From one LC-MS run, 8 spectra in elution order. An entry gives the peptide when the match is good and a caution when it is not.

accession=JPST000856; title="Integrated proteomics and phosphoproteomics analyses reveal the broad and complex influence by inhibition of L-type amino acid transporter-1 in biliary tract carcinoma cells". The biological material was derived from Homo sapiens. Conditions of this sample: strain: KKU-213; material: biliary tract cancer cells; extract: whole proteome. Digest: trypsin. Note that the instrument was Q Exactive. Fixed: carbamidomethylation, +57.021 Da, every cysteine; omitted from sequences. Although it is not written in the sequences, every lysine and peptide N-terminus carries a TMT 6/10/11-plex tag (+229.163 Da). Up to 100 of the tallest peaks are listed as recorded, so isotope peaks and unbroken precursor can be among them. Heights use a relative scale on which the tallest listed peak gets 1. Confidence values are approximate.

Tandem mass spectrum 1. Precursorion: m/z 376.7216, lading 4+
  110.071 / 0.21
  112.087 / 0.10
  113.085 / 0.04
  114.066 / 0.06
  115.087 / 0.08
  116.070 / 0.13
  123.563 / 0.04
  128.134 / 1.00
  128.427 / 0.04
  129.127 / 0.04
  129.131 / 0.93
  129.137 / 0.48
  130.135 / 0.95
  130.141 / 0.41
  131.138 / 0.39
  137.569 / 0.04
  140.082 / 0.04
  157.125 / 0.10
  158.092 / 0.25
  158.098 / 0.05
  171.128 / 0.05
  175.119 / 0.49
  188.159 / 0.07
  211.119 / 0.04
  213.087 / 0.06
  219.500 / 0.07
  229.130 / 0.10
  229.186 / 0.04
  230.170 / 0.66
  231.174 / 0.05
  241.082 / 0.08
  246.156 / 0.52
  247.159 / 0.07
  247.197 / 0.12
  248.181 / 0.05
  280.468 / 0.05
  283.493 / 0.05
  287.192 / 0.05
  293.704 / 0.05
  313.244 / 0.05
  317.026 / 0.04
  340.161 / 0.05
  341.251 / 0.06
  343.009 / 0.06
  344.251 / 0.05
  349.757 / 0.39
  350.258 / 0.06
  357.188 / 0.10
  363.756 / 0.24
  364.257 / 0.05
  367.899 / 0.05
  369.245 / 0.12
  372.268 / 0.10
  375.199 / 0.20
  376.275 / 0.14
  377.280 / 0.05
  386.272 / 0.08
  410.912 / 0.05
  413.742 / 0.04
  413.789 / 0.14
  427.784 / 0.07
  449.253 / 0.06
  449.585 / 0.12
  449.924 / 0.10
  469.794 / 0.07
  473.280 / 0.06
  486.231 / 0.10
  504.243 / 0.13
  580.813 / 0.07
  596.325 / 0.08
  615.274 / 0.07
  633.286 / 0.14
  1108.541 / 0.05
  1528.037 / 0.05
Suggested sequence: RKQEEEAR
Match confidence: 98%
Monoisotopic mass: 1502.8571 Da
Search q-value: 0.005
Peak identities:
  128.134 reporter
  130.135 reporter
  129.131 reporter
  230.170 cleaved tag
  246.156 y2
  175.119 y1
  129.137 reporter
  130.141 reporter
  131.138 reporter
  158.092 y1-NH3
  363.756 b2-NH3^2+
  633.286 y5
  504.243 y4
  229.130 y2-NH3
  486.231 y4-H2O
  357.188 y3-H2O
  112.087 immonium R-NH3
  372.268 b2^2+
  386.272 b1
  427.784 b3-NH3^2+
  615.274 y5-H2O
  247.159 y2 13C
  364.257 b2-NH3^2+ 13C
  231.174 cleaved tag 13C
  129.127 reporter

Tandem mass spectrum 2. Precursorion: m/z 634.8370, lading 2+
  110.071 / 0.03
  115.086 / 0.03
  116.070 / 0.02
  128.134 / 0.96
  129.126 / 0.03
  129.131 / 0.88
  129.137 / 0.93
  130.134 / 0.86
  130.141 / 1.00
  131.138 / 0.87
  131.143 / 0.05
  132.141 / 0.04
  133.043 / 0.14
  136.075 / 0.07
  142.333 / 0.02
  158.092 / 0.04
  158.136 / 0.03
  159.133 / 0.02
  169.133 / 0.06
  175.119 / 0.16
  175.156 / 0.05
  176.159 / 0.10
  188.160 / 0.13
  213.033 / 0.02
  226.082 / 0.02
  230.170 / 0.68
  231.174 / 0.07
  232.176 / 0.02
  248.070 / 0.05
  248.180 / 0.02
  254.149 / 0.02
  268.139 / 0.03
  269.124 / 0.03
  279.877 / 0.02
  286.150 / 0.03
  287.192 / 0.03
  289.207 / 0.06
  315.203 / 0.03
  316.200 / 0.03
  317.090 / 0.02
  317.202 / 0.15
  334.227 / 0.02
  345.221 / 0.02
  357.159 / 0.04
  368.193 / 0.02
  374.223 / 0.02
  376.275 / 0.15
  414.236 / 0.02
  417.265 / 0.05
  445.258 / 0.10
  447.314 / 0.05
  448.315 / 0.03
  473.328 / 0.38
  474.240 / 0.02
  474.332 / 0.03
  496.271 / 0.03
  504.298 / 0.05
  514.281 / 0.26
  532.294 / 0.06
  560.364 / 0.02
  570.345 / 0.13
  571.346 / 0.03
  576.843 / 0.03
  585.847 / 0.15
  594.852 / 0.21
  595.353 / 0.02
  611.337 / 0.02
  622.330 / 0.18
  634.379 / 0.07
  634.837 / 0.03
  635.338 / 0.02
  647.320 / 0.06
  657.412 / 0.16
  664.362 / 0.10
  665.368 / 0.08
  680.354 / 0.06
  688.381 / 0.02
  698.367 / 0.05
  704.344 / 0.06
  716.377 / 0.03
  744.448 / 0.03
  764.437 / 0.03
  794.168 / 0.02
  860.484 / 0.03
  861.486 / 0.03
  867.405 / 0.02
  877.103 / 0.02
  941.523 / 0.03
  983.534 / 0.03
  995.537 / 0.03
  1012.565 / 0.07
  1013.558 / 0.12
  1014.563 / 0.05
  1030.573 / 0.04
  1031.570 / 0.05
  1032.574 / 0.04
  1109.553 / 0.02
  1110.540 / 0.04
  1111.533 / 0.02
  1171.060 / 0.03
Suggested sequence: SQS(ph)PSPK
Match confidence: 90%
Monoisotopic mass: 1267.6579 Da
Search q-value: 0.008
Protein: Protein SCAF11 (SCAF11, Q99590)
Peak identities:
  130.141 reporter
  128.134 reporter
  129.137 reporter
  129.131 reporter
  131.138 reporter
  130.134 reporter
  230.170 cleaved tag
  473.328 y2
  514.281 b3-H3PO4
  657.412 y4
  376.275 y1
  585.847 precursor-H3PO4^2+
  317.202 b1
  445.258 b2
  231.174 cleaved tag 13C
  289.207 a1
  417.265 a2
  698.367 b5-H3PO4
  131.143 reporter
  132.141 reporter 13C
  634.837 precursor^2+
  474.332 y2 13C
  129.126 reporter
  611.337 b4-H3PO4
  635.338 precursor^2+ 13C
  560.364 y3
  232.176 cleaved tag 13C2

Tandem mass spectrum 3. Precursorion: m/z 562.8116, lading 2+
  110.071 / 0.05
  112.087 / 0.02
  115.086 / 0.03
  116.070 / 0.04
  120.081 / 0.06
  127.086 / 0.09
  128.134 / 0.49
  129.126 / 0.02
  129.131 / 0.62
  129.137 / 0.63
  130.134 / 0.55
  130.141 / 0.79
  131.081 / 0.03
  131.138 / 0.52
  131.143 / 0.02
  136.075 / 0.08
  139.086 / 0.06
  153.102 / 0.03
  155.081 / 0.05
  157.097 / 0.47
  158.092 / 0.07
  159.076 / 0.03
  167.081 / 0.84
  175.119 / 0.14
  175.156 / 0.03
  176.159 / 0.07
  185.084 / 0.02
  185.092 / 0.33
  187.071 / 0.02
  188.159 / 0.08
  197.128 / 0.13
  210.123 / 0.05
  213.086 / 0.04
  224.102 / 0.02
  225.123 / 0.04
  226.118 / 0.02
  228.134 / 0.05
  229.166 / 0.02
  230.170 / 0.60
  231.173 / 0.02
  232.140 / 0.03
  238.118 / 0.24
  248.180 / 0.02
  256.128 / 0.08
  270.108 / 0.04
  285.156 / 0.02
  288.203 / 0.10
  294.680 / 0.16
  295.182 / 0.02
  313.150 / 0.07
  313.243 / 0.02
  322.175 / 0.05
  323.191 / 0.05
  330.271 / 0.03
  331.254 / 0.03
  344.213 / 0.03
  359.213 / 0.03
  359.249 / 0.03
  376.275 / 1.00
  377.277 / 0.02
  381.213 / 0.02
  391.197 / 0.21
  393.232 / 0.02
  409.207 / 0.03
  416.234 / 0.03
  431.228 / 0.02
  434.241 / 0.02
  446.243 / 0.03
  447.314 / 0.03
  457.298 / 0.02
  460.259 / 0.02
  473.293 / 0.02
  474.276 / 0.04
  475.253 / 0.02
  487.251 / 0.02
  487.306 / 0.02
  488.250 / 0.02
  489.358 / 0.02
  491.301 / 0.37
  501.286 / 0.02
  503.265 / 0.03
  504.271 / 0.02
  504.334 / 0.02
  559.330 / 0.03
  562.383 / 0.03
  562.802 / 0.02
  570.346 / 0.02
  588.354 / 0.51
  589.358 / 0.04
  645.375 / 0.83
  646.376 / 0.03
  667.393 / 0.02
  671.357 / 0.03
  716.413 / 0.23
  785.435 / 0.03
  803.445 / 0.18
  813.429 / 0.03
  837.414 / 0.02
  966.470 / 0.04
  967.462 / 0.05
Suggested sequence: unassigned

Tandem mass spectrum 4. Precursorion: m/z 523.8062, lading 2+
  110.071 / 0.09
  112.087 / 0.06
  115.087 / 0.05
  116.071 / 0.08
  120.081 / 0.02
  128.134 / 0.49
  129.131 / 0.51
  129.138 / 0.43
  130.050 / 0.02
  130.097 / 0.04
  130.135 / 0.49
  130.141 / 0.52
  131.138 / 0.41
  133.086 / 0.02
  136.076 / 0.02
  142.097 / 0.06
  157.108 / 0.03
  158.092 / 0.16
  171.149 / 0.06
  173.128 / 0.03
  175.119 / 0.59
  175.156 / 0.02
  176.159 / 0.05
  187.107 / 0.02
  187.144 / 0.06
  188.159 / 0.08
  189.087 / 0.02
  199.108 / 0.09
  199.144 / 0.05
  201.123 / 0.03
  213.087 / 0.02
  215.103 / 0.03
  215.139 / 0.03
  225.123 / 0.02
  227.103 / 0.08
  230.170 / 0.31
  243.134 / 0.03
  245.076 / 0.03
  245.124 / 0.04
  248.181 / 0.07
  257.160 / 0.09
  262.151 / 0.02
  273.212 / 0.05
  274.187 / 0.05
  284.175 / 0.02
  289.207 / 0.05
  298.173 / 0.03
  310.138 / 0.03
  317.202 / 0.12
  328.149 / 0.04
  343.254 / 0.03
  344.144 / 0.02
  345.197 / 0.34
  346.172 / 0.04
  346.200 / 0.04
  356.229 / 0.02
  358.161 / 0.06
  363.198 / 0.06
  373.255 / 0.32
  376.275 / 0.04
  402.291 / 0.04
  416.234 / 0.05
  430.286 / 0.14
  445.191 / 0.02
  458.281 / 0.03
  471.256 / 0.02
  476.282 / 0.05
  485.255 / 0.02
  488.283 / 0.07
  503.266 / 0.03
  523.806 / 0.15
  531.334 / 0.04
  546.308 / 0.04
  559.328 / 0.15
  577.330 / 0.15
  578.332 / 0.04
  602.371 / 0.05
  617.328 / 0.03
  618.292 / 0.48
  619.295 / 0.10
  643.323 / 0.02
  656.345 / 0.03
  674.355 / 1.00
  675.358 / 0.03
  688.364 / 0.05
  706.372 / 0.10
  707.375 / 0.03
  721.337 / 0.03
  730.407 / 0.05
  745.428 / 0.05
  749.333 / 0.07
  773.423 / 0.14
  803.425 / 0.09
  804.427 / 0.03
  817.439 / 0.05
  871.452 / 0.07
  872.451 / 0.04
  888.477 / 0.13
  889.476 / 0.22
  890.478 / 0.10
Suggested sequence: SLEDVVR
Match confidence: 90%
Monoisotopic mass: 1045.5971 Da
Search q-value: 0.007
Peak identities:
  674.355 b4
  175.119 y1
  130.141 reporter
  129.131 reporter
  130.135 reporter
  128.134 reporter
  129.138 reporter
  131.138 reporter
  373.255 y3
  230.170 cleaved tag
  158.092 y1-NH3
  559.328 b3
  523.806 precursor^2+
  773.423 b5
  430.286 b2
  317.202 b1
  257.160 y2-NH3
  488.283 y4
  358.161 internal LED
  112.087 immonium R-NH3
  171.149 internal VV-CO
  745.428 a5
  289.207 a1
  274.187 y2
  199.144 internal VV
  730.407 y6
  402.291 a2
  531.334 a3
  243.134 internal LE
  675.358 b4 13C
  215.139 internal LE-CO
  656.345 b4-H2O
  617.328 y5
  245.076 internal ED
  215.103 internal DV
  157.108 y1-H2O
  344.144 internal EDV
  187.107 internal DV-CO
  356.229 y3-NH3
  225.123 internal LE-H2O
  471.256 y4-NH3

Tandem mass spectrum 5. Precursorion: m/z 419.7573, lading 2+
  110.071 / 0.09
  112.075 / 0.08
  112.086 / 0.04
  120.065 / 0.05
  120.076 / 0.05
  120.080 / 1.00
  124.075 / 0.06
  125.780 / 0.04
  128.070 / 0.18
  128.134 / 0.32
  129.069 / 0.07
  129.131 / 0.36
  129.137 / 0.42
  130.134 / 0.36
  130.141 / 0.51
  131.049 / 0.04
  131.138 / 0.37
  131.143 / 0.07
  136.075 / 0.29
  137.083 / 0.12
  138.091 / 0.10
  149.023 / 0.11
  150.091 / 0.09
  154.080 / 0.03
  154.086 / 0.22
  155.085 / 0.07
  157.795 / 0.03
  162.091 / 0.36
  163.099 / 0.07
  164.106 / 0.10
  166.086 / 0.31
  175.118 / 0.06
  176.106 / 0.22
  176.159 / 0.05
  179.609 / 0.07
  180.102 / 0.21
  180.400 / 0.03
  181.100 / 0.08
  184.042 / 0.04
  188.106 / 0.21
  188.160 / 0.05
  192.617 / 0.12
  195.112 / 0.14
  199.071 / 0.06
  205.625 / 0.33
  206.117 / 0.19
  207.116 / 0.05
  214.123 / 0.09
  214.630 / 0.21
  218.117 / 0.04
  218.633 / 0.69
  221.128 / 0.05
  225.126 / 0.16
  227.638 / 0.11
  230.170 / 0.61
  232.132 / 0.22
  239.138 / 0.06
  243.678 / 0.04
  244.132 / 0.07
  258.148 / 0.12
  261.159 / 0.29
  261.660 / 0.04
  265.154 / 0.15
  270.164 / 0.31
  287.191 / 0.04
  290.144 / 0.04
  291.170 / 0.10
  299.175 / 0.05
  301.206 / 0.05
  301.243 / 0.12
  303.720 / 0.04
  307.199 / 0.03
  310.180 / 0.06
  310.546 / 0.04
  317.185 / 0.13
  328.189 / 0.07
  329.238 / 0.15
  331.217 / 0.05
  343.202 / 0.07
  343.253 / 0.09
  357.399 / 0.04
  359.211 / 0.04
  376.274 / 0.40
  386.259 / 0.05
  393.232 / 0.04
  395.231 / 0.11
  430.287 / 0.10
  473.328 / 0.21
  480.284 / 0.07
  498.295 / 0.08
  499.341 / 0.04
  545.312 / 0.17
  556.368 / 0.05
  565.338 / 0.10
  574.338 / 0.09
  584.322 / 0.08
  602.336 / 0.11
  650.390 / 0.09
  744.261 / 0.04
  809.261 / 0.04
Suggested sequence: not identified

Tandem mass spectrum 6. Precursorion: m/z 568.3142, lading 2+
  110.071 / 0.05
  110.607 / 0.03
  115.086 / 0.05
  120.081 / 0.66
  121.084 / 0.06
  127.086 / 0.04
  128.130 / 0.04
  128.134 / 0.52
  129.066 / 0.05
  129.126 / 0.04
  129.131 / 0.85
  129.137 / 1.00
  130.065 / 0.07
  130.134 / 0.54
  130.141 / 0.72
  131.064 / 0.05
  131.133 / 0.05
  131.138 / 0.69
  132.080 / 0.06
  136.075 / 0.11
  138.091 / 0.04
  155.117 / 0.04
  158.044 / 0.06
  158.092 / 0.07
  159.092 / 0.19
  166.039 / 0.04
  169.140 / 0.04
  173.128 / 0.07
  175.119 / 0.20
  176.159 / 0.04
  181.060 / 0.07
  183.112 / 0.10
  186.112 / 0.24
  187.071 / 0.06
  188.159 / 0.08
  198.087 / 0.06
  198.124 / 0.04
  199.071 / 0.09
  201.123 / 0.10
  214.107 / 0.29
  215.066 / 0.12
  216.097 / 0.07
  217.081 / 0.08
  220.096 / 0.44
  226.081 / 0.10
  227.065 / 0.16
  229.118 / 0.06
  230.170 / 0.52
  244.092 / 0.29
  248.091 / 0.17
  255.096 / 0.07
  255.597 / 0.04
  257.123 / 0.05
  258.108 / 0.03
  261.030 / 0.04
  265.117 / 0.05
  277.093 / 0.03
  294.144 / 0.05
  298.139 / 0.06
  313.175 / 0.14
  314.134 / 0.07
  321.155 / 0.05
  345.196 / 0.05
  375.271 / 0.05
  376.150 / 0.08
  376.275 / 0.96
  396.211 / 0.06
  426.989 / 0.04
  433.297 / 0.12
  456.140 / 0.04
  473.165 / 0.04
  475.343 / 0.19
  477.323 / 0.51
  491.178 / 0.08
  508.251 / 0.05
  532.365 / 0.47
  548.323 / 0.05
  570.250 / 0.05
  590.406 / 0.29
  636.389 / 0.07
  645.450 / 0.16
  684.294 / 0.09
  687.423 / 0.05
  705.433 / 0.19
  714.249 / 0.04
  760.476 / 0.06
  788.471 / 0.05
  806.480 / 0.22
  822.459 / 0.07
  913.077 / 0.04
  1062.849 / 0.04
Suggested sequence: no reliable match

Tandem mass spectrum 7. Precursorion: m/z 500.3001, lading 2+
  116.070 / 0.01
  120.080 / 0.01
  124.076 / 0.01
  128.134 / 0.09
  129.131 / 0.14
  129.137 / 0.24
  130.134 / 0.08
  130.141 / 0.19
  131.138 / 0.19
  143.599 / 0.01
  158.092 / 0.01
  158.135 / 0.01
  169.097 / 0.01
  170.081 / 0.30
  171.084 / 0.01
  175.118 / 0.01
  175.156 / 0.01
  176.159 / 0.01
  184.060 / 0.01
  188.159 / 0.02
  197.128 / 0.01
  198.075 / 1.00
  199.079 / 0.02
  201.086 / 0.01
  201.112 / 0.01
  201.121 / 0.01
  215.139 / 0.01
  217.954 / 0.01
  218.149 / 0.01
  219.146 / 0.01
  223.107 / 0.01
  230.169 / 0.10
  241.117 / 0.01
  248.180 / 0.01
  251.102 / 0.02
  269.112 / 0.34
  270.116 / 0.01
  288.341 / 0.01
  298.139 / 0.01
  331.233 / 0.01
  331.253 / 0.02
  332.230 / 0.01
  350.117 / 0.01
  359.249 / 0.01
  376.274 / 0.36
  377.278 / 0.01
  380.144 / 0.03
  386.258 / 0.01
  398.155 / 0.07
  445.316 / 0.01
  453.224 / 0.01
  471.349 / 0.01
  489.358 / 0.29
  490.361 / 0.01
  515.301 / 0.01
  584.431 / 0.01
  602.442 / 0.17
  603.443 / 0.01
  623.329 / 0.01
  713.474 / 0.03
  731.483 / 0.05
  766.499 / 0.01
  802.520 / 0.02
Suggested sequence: no confident match

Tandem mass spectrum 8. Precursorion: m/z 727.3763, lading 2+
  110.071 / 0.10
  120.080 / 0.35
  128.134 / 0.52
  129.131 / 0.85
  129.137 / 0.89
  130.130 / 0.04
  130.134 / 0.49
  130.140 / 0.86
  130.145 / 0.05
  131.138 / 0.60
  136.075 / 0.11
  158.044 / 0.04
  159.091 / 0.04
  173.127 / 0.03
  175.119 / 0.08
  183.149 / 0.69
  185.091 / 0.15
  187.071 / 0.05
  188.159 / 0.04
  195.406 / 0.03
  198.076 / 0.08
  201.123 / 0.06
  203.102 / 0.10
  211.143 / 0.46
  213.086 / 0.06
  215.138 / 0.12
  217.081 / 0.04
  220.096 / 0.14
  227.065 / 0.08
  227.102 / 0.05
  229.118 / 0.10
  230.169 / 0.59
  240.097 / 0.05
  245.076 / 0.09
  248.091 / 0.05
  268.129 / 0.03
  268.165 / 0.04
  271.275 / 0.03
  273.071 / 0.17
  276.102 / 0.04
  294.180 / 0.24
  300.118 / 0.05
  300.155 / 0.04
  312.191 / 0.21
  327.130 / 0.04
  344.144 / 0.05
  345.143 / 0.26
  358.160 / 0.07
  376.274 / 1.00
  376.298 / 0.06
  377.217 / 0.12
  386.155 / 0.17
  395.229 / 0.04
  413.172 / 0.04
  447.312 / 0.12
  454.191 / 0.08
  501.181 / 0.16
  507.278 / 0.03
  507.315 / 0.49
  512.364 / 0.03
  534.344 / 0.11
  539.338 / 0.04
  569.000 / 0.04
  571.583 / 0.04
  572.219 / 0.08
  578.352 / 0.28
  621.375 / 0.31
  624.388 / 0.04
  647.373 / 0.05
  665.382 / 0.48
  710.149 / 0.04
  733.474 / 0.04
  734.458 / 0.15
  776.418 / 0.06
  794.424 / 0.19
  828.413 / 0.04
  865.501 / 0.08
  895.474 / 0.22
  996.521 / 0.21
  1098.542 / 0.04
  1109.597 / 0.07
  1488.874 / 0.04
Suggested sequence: no reliable match